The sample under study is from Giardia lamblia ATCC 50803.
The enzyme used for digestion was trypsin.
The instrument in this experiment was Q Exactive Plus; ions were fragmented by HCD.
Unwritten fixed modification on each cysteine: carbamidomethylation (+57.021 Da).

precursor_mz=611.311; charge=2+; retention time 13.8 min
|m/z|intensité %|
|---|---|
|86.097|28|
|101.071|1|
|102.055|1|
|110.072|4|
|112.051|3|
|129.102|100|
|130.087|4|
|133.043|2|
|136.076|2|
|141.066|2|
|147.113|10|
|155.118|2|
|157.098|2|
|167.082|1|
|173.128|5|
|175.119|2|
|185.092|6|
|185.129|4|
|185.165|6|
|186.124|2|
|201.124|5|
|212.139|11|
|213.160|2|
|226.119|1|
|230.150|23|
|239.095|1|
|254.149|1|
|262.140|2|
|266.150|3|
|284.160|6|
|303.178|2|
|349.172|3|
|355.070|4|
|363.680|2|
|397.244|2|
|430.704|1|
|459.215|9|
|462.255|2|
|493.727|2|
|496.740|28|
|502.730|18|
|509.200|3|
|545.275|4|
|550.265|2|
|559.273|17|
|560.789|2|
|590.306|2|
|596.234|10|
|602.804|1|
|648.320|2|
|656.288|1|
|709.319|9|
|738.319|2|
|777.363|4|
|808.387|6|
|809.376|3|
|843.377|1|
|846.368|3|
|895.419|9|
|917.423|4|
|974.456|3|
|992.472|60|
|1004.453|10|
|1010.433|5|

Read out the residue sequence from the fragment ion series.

The uncharged mass of the precursor at m/z 611.311 (2+) is 1220.607 Da.

y ladder, read from the C-terminal end, beginning with water plus a proton (19.018):
y1 147.113: +128.095 = K
y2 262.140: +115.027 = D
y3 349.172: +87.032 = S
y4 509.200: +160.028 = C(+57.02)
y5 596.234: +87.034 = S
y6 709.319: +113.085 = L/I
y7 808.387: +99.068 = V
y8 895.419: +87.032 = S
y9 992.472: +97.053 = P
Mass difference, last y ion to MH+: 229.14 = a gap (could be K + T, in either order)

Sequence with mass gaps: <229.14>PSVLSCSDK. Read L as L or I.

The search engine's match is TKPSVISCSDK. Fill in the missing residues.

TK accounts for the 229.14 gap (calc. 229.143).
The peptide's calculated mass is 1220.607 Da.

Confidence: almost certain, 99%
Peaks accounted for: 86.097 immonium L/I; 129.102 y1-H2O; 130.087 y1-NH3; 133.043 immonium C(cam); 147.113 y1; 157.098 int(PS-CO); 167.082 int(PS-H2O); 173.128 int(IS-CO); 185.092 int(PS); 185.165 int(VI-CO); 201.124 int(IS); 212.139 b2-H2O; 213.160 int(VI); 230.150 b2; 262.140 y2; 266.150 int(PSV-H2O); 284.160 int(PSV); 349.172 y3; 397.244 int(PSVI); 496.740 y9^2; 509.200 y4; 560.789 y10^2; 596.234 y5; 602.804 prec-NH3^2; 709.319 y6; 808.387 y7; 895.419 y8; 974.456 y9-H2O; 992.472 y9